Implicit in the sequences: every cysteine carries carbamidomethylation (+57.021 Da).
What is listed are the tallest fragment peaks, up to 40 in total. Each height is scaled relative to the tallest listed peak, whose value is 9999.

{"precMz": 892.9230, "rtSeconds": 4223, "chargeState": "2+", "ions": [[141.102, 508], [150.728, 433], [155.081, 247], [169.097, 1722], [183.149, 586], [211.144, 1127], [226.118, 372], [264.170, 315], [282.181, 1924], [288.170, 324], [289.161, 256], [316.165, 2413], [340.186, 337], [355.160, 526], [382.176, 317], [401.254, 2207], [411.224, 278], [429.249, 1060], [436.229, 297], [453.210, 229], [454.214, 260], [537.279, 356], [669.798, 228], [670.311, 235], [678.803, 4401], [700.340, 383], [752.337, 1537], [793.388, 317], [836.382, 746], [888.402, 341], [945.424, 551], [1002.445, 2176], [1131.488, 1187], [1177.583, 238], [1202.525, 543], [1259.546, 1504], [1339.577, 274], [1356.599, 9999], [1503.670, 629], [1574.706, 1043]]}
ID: IPAFPGAEGGGMYTFGGR 0.99
PTMs: none | Calculated monoisotopic mass: 1783.8352 Da | Mass error: -2.1 ppm | Backbone bonds with an ion: 14 of 17 | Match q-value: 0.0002 | Observed mass: 1783.831 Da
Assigned peaks: 141.102 internal PA-CO | 155.081 internal PG | 169.097 internal PA | 183.149 a2 | 211.144 b2 | 226.118 internal PGA | 264.170 b3-H2O | 282.181 b3 | 289.161 y3 | 316.165 internal PAF | 355.160 internal PGAE | 401.254 a4 | 429.249 b4 | 436.229 y4 | 537.279 y5 | 669.798 y14-H2O^2+ | 678.803 y14^2+ | 700.340 y6 | 752.337 y15^2+ | 836.382 y17^2+ | 888.402 y8 | 945.424 y9 | 1002.445 y10 | 1131.488 y11 | 1202.525 y12 | 1259.546 y13 | 1339.577 y14-NH3 | 1356.599 y14 | 1503.670 y15 | 1574.706 y16

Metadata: The sample derives from Segatella baroniae B14. Conditions of this sample: strain: B14; material: cells; medium: M2-B. Cleaved with trypsin. Note that the data were acquired on Q Exactive HF with HCD fragmentation.